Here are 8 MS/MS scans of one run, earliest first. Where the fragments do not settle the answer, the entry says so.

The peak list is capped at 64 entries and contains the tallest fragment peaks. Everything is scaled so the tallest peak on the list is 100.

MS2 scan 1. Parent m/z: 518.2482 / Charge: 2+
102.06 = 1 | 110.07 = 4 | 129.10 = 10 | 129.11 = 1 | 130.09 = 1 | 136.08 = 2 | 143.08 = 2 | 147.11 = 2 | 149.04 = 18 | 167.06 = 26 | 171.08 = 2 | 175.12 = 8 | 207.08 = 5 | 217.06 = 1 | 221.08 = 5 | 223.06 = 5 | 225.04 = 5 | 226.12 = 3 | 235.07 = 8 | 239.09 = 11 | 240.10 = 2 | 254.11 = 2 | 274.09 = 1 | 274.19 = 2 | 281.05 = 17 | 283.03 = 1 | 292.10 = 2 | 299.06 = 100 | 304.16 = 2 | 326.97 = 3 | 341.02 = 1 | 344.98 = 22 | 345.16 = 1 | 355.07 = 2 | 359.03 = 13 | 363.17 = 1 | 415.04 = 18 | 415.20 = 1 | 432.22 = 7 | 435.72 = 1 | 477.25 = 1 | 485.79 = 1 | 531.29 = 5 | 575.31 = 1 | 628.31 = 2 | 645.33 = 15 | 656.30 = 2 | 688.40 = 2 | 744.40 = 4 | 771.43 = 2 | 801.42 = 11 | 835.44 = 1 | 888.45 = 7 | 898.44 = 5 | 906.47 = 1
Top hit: not identified

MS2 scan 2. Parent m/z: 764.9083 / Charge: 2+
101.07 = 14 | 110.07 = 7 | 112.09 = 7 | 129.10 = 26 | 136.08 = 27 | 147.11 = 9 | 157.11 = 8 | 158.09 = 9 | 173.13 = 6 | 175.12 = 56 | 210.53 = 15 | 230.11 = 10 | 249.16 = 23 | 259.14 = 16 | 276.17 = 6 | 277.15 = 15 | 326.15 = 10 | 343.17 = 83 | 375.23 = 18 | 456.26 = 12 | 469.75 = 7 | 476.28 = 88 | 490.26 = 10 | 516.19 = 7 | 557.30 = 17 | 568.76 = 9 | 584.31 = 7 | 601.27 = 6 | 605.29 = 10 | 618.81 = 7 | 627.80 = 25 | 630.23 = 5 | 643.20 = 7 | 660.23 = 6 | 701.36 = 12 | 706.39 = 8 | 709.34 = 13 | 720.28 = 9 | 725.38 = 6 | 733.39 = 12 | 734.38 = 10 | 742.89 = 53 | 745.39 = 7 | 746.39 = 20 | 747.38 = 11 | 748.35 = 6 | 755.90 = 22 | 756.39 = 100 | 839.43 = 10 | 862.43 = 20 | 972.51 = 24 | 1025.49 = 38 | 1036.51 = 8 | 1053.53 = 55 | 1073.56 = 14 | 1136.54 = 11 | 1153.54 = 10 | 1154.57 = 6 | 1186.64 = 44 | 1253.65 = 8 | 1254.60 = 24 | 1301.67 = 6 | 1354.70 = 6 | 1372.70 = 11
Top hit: RAE[+14.0157]ITPANADTVTR
P(correct): 0.50
Other possibilities: RAEITPANAD[+14.0157]TVTR (0.30)
Localization is not certain.
Annotation, taking the likeliest candidate: 756.39: prec-NH3 2+; 476.28: y4; 175.12: y1; 1053.53: b10; 755.90: prec-H2O 2+; 375.23: y3; 259.14: y2-NH3; 1372.70: y13; 158.09: y1-NH3; 157.11: y1-H2O; 1036.51: b10-NH3; 1253.65: b12; 618.81: b12-NH3 2+; 112.09: imm(R-NH3); 469.75: b9 2+; 276.17: y2; 1354.70: b13; 1154.57: b11; 1301.67: y12

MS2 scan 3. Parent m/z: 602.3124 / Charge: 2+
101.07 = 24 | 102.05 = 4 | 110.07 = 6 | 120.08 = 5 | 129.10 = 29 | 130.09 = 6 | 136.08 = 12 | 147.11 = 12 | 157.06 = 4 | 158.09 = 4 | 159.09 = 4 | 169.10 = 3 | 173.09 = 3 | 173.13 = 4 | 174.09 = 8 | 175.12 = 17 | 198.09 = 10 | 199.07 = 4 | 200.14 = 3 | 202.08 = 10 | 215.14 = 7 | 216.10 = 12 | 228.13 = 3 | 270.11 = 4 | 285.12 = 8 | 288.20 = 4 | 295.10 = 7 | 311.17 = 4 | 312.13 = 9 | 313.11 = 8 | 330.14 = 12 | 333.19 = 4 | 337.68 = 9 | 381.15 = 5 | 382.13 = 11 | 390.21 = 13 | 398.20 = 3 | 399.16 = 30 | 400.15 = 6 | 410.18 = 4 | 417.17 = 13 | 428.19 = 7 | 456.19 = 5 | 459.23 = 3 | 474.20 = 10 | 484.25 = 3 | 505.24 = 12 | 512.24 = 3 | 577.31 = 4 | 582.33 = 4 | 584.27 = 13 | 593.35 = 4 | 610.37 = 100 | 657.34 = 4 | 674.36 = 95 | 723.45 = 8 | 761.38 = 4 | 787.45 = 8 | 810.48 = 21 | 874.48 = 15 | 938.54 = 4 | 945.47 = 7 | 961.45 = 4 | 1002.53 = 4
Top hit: no reliable match

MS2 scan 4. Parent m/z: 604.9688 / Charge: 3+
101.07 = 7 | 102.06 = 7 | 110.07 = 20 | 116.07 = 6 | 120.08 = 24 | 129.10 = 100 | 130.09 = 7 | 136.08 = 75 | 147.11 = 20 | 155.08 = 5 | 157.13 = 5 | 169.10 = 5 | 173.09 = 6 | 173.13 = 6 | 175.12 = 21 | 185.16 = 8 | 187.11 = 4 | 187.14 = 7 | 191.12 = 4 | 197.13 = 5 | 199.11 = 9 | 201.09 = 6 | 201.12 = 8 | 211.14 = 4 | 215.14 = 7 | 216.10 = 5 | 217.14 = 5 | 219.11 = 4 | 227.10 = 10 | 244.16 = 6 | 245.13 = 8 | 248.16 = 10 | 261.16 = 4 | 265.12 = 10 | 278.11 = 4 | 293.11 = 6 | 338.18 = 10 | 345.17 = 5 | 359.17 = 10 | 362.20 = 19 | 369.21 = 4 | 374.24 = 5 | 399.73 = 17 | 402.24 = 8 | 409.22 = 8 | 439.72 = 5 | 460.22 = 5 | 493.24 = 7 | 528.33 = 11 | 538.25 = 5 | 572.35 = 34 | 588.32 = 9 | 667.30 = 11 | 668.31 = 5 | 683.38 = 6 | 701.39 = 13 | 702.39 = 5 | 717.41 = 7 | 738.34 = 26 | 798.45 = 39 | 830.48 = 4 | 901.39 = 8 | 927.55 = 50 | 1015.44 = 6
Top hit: no peptide assigned

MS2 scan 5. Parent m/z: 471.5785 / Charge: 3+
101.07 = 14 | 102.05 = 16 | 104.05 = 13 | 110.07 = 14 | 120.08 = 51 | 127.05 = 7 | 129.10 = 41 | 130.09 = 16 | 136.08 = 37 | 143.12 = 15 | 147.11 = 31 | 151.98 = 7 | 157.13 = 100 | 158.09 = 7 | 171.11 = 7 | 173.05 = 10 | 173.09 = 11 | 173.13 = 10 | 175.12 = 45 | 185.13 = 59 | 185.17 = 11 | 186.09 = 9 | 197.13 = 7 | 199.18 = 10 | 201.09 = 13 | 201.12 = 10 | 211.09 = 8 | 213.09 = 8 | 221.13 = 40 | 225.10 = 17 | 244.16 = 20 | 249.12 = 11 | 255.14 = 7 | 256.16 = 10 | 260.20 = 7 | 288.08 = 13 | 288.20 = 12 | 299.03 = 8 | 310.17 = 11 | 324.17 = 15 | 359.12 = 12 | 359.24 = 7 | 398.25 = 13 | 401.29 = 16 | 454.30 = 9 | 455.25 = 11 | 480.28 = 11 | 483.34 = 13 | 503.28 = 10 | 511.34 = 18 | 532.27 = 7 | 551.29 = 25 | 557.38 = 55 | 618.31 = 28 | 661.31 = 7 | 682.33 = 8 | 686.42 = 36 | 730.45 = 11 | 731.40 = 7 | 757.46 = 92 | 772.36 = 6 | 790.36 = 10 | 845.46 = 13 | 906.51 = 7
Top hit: SHVINMLDGN[+0.9840]ALK
P(correct): 0.95
Modifications: deamidation on N10
Elemental formula: C60H101N17O20S
Precursor error: +0.5 ppm
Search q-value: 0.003
Annotation: 129.10: y1-H2O; 147.11: y1; 618.31: y6; 551.29: b5; 225.10: b2; 130.09: y1-NH3; 324.17: b3; 110.07: imm(H); 104.05: imm(M); 503.28: y5; 682.33: b6; 260.20: y2; 731.40: y7

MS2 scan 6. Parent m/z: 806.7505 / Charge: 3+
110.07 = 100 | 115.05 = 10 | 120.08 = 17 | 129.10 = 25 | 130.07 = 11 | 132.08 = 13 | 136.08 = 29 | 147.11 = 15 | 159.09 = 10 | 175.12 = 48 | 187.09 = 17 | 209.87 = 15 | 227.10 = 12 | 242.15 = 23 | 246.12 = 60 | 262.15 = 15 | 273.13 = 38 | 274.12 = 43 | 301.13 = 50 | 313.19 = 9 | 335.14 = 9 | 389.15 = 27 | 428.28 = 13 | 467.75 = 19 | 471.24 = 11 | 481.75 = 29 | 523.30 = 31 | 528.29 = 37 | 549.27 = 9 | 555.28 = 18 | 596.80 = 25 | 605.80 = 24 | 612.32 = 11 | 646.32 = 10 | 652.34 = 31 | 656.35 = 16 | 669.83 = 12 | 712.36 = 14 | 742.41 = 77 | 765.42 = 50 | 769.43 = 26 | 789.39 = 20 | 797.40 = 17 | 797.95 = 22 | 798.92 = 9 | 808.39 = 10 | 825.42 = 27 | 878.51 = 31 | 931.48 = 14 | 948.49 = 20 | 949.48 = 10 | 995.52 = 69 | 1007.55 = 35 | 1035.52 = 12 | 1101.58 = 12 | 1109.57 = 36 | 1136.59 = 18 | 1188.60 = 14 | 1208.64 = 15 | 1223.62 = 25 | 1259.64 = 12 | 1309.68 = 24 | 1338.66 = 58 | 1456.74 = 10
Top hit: H[+15.9949]FGLSPLGHFTVNPEIQPGAQR
P(correct): 0.70
Annotation: 110.07: imm(H); 995.52: y9; 301.13: b2; 175.12: y1; 273.13: a2; 528.29: y5; 1109.57: b10; 481.75: b9 2+; 825.42: b8; 769.43: y7; 596.80: b11-H2O 2+; 1309.68: b12; 605.80: b11 2+; 242.15: IQ internal; 555.28: b10 2+; 797.40: y14 2+; 120.08: imm(F); 656.35: y6; 1208.64: y11; 712.36: b13 2+; 227.10: PE internal; 471.24: b4; 1456.74: y13; 646.32: b12-H2O 2+

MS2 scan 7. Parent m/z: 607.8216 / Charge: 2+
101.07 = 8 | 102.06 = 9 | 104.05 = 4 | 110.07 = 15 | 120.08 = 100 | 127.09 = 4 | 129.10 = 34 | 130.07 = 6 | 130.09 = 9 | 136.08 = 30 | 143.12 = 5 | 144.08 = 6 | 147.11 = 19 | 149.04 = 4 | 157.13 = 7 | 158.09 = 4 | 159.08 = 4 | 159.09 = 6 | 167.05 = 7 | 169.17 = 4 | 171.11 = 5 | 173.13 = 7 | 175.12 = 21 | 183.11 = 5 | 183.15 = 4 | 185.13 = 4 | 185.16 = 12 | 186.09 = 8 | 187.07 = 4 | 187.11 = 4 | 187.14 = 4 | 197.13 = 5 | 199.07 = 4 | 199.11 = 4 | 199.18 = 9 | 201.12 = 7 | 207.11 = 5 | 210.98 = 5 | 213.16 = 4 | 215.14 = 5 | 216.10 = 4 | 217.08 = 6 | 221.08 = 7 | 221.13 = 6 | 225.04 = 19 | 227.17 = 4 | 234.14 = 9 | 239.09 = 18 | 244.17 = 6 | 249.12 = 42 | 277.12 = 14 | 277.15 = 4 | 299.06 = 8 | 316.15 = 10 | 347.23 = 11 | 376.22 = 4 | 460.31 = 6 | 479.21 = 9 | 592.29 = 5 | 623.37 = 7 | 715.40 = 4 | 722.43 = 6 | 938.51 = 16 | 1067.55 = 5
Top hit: unknown

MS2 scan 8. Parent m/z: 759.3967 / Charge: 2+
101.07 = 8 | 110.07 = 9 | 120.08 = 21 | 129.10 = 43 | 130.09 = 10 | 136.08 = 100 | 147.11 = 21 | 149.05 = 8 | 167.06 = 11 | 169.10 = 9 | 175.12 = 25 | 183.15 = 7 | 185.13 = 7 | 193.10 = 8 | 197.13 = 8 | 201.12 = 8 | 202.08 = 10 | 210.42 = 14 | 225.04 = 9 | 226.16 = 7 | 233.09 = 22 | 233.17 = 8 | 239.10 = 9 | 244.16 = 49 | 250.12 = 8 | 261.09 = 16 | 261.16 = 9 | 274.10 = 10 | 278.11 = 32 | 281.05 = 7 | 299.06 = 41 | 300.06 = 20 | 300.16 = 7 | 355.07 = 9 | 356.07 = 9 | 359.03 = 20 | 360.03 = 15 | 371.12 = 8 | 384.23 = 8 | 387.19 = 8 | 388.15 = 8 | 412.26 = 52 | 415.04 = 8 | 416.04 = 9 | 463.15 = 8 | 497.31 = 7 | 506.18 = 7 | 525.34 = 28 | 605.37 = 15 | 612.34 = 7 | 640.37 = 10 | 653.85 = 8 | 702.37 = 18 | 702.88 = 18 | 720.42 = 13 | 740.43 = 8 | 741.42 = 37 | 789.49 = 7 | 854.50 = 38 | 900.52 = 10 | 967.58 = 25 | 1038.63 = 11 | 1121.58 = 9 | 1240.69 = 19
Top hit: not identified

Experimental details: Proteolytic enzyme: trypsin. MS used: Q Exactive HF.